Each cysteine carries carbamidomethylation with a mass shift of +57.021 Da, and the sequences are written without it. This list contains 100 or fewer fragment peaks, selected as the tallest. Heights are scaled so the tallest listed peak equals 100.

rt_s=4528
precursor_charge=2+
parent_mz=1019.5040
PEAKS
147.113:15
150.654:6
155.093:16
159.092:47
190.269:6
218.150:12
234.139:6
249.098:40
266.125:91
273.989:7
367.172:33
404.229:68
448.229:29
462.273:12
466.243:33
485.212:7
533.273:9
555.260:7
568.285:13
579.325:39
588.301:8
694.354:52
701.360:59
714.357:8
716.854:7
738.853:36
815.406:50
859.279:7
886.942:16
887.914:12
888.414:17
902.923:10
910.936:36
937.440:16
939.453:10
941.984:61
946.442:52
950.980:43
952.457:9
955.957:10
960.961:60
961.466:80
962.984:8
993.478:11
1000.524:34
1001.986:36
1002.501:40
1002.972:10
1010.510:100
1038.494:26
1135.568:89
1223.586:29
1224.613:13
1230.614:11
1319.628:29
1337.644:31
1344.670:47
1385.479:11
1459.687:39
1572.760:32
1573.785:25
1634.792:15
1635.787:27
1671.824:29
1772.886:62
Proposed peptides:
- HQTVLDNTEGKNPAEWAK, probability 99%
Mods: none | Calculated monoisotopic mass: 2036.9916 Da | Share of listed intensity explained: 69% | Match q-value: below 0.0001 | Observed mass: 2036.993 Da
Interpreted peaks: 147.113 = y1, 159.092 = imm W, 218.150 = y2, 249.098 = b2-NH3, 266.125 = b2, 367.172 = b3, 404.229 = y3, 448.229 = b4-H2O, 466.243 = b4, 533.273 = y4, 555.260 = internal-PAEWA, 579.325 = b5, 694.354 = b6, 701.360 = y6, 815.406 = y7, 886.942 = y16++, 910.936 = b16++, 937.440 = b17-H2O++, 941.984 = y17-H2O++, 946.442 = b17++, 950.980 = y17++, 1000.524 = y9, 1010.510 = p-H2O++, 1038.494 = b9, 1223.586 = b11, 1230.614 = y11, 1319.628 = b12-H2O, 1337.644 = b12, 1344.670 = y12, 1459.687 = y13, 1572.760 = y14, 1634.792 = b15, 1635.787 = b15 iso1, 1671.824 = y15, 1772.886 = y16

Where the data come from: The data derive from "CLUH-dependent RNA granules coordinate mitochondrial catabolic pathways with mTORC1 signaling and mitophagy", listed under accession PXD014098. The sample derives from Mus musculus. Conditions of this sample: material: primary hepatocytes; genotype: liver-specific Cluh knockout. The proteins were cleaved with trypsin. MS/MS on Q Exactive, fragmentation by HCD.